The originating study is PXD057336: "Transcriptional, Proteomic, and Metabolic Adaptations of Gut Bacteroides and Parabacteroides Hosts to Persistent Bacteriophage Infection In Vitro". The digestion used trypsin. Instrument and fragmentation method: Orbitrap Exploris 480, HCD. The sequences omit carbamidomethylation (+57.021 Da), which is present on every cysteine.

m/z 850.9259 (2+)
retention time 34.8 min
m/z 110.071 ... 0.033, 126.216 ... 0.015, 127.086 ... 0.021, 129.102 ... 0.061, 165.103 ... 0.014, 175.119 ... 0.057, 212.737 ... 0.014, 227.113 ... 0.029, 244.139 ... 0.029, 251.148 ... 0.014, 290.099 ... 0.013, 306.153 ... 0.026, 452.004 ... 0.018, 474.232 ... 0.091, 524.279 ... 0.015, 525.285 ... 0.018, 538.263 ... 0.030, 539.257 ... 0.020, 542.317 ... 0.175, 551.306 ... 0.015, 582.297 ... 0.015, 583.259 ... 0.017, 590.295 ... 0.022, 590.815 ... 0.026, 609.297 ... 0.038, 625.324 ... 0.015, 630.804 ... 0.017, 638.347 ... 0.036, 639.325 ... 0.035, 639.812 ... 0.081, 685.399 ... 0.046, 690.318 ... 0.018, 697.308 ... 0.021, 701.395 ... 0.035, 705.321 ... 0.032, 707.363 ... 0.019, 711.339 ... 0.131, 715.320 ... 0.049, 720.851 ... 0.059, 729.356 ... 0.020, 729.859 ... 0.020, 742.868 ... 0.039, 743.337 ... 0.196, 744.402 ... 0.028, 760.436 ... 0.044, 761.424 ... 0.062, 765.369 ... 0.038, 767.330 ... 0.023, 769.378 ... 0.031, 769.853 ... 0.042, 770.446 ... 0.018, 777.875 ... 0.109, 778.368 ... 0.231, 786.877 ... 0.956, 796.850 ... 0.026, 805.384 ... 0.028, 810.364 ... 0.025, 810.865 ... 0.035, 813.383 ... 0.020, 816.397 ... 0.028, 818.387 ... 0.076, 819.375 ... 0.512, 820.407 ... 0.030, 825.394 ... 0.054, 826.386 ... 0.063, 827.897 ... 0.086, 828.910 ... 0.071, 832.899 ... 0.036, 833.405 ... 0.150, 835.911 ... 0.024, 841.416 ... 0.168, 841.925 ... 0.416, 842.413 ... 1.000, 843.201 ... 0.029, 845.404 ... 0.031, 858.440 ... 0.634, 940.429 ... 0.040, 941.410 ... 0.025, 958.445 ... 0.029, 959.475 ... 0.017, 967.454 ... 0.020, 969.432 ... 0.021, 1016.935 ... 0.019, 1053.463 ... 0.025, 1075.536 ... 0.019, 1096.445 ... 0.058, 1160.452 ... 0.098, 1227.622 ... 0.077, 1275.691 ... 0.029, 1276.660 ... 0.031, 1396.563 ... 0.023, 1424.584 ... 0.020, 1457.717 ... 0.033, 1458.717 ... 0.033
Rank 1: SRTELRDPHANYNK - firm
Modifications: none; Chemical formula: C71H113N25O24; Calculated monoisotopic mass: 1699.8390 Da; Intensity explained: 43%; Order not fixed by the main ion series: S1-R2, T3-E4, L5-R6, P8-H9
Assignments:
m/z 538.263: y4
m/z 609.297: y5
m/z 958.445: y8
m/z 1227.622: y10
m/z 1457.717: y12
m/z 729.356: y12²⁺
m/z 244.139: b2
m/z 474.232: b4
m/z 858.440: b7
m/z 582.297: b10²⁺
m/z 639.325: b11²⁺
m/z 720.851: b12²⁺
m/z 777.875: b13²⁺
m/z 129.102: y1-H2O
m/z 826.386: y7-NH3
m/z 940.429: y8-H2O
m/z 941.410: y8-NH3
m/z 227.113: b2-NH3
m/z 841.416: b7-NH3
m/z 1075.536: b9-NH3
m/z 630.804: b11-NH3²⁺
m/z 841.925: p-H2O²⁺
m/z 842.413: p-NH3²⁺
m/z 306.153: internal-PHA
m/z 583.259: internal-PHANY
m/z 697.308: internal-PHANYN
m/z 110.071: immonium H
m/z 729.859: y12²⁺ iso1
m/z 1458.717: y12 iso1